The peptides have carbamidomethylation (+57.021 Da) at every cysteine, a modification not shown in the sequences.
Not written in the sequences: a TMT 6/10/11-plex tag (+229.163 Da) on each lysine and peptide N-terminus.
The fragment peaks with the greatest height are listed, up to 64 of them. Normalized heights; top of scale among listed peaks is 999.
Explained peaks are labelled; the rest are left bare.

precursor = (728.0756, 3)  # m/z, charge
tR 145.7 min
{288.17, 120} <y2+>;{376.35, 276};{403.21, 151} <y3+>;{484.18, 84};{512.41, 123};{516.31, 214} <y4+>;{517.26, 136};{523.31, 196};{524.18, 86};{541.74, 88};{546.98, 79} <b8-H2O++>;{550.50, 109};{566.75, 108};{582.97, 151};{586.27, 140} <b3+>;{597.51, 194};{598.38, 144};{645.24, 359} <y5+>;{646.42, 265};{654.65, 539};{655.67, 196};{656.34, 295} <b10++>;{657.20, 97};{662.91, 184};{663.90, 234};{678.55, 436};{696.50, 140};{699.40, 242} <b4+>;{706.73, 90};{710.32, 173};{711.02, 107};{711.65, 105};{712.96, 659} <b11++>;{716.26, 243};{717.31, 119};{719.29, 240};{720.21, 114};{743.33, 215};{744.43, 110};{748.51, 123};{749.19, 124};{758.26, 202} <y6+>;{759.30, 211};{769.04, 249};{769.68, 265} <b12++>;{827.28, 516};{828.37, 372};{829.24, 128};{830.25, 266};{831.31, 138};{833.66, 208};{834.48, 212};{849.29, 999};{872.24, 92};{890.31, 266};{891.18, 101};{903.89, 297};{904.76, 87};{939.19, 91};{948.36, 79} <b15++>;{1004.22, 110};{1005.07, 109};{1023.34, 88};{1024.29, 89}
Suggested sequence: EQVLQ[Deamidated]PVSAELLELDIR (confidence 0.40)
Precursor neutral mass: 2181.205 Da

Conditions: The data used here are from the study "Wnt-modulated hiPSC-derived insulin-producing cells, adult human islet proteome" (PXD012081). The sample under study is from Homo sapiens. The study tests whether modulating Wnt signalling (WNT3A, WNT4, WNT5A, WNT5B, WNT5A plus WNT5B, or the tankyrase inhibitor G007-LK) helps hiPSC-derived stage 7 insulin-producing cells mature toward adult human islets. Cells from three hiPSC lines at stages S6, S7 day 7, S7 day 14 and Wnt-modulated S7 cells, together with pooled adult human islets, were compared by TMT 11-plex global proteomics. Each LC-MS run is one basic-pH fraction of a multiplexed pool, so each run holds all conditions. Sample conditions: run type: fraction series; material: hiPSC-derived pancreatic endocrine cells and adult pancreatic islets (mixed in TMT pool); extract: basic pH reversed-phase peptide fraction. Enzyme: trypsin. Acquired on Orbitrap Fusion with CID. Fragments were measured at unit resolution, so match them within 0.5 m/z.